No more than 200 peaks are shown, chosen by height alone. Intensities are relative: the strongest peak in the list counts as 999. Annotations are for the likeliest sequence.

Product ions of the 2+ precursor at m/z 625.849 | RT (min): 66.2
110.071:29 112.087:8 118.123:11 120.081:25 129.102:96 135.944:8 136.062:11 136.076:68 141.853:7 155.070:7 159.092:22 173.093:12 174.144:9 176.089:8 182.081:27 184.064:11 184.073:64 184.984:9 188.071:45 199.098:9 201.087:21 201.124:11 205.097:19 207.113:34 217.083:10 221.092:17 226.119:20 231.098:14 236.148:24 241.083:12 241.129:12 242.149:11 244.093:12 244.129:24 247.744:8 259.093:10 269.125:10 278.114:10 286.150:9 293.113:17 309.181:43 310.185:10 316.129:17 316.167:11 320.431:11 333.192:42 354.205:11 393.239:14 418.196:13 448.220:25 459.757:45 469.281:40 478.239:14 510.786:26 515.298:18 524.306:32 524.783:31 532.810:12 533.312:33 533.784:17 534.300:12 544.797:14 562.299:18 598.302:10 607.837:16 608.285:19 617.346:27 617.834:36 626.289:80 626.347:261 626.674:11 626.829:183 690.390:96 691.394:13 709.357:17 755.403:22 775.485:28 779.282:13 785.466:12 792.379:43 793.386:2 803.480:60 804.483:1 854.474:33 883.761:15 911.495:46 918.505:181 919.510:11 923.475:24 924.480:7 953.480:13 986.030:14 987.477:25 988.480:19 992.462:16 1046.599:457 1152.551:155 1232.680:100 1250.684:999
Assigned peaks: {"205.097": "y1", "333.192": "y2", "448.220": "y3", "286.150": "b2", "562.299": "b4", "690.390": "b5", "803.480": "b6", "918.505": "b7", "459.757": "b7^2", "1046.599": "b8", "316.167": "y2-NH3", "269.125": "b2-NH3", "785.466": "b6-H2O", "393.239": "b6-H2O^2", "775.485": "a6", "1250.684": "precursor", "112.087": "imm R-NH3", "136.076": "imm Y", "159.092": "imm W", "691.394": "b5+i", "804.483": "b6+i", "919.510": "b7+i"}
Shortlist:
#1 REYLKLDKW	99%
Modifications: none; Chemical formula: C59H91N15O15; Calculated monoisotopic mass: 1249.6819 Da; Source protein: CCR4-NOT transcription complex subunit 1 (CNOT1, A5YKK6); Location: 592-600; Protein's organism: Homo sapiens; Observed mass: 1249.683 Da

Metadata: Material from Homo sapiens was analysed. Sample details: material: primary tumor tissue (sigmoid colon); clinical group: colon adenocarcinoma; extract: HLA class I peptides (W6/32 immunoprecipitation). The samples were not digested with a protease. MS instrument: Orbitrap Ascend.